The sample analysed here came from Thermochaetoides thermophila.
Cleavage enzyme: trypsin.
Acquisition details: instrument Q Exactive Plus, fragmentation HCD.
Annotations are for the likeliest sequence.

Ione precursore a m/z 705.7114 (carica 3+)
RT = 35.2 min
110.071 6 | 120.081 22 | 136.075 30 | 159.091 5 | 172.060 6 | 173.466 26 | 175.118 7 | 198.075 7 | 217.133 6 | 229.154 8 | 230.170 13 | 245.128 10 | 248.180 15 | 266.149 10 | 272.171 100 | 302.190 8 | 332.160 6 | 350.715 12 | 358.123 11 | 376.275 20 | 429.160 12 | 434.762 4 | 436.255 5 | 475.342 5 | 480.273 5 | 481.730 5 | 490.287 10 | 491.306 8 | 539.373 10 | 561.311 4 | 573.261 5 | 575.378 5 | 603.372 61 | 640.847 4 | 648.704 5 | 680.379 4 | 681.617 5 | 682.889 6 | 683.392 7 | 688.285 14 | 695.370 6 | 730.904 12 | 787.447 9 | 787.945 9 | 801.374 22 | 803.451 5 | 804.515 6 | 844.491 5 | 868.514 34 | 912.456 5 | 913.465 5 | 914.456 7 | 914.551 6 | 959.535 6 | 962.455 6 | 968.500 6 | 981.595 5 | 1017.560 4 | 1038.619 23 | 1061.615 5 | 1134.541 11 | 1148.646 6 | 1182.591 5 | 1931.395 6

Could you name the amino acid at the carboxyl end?
Arginine, R.

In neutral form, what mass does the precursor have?
Neutral mass: 2114.112 Da; formula: (m/z − 1.00728) × 3.

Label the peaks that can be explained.
136.075,Y immonium
175.118,y1
230.170,cleaved tag
266.149,int PPA
272.171,y2
436.255,int PPAIG
490.287,b2
539.373,b3-CH4SO
573.261,y5
575.378,a3
603.372,b3
688.285,y6
801.374,y7
804.515,b6-CH4SO
868.514,b6
914.456,y8
981.595,b7
1038.619,b8
1134.541,y10

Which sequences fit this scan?
(tmt)-M(ox)LLPPAIGYILDDADPR
Confidence in the match: 90%
Not ruled out: none found

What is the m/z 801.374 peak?
m/z: 801.374 | Ion: y7 | Description: the last 7 residues (LDDADPR), charge 1+

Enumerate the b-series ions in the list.
b2, b3, b6, b7 and b8.